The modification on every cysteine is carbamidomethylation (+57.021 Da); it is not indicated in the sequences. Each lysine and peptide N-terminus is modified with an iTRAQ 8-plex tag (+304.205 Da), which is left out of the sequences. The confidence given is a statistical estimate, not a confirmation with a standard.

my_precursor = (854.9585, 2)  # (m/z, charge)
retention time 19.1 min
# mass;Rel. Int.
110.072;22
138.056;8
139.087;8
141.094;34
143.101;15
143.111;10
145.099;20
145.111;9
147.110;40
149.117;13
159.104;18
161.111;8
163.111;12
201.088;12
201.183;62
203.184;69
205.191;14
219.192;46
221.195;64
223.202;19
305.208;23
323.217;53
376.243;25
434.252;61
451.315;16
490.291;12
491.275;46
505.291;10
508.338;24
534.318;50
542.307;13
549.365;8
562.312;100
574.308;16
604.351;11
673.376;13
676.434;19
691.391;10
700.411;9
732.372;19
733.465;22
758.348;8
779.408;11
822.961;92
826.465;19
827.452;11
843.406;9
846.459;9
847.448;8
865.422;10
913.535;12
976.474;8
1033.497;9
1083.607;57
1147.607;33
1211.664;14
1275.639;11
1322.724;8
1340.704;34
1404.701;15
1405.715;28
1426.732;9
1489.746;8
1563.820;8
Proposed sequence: EGAP(+15.99)GPM(+15.99)GPAGK (prob. 0.65) / EGAP(+15.99)GP(+15.99)MGPAGK (prob. 0.05)
Observed mass: 1707.902 Da
Ion assignments, taking the likeliest candidate: y1 at 451.315, y2 at 508.338, y4 at 676.434, y5 at 733.465, y9 at 1147.607, y9++ at 574.308, b1 at 434.252, b2 at 491.275, b3 at 562.312, b5 at 732.372, b7 at 976.474, b8 at 1033.497, y7-CH4SO at 913.535, y9-CH4SO at 1083.607, y9-CH4SO++ at 542.307, y11-CH4SO at 1211.664, a3 at 534.318, precursor-CH4SO++ at 822.961, precursor-NH3++ at 846.459

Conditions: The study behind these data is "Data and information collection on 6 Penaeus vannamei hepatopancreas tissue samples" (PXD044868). The sample comes from Penaeus vannamei. Peptides were generated by digestion with trypsin. Note that the instrument was Q Exactive HF.